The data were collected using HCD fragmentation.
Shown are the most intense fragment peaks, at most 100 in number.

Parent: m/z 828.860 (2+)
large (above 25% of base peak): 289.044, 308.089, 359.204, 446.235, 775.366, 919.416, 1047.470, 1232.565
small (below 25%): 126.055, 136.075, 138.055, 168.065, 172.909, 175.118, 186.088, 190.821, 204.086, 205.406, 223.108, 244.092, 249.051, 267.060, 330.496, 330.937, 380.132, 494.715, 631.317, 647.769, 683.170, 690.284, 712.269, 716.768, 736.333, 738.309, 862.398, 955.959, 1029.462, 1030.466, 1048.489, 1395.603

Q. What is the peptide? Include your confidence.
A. SSSYGQQGSGSGQSPSR
Estimated confidence: 99%

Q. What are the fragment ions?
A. 175.118 -> y(1) +R, 359.204 -> y(3) +PS, 446.235 -> y(4) +S, 631.317 -> y(6) +GQ, 775.366 -> y(8) +GS, 862.398 -> y(9) +S, 919.416 -> y(10) +G, 1047.470 -> y(11) +Q, 1232.565 -> y(13) +GQ, 738.309 -> b(7), 1395.603 -> b(15), 1029.462 -> y(11)-H2O, 1030.466 -> y(11)-NH3, 244.092 -> b(3)-H2O, 186.088 -> int(GQ), 136.075 -> Y immonium

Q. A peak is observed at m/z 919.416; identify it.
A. At m/z 919.416 the ion is y(10), which denotes the last 10 residues (GSGSGQSPSR), charge 1+.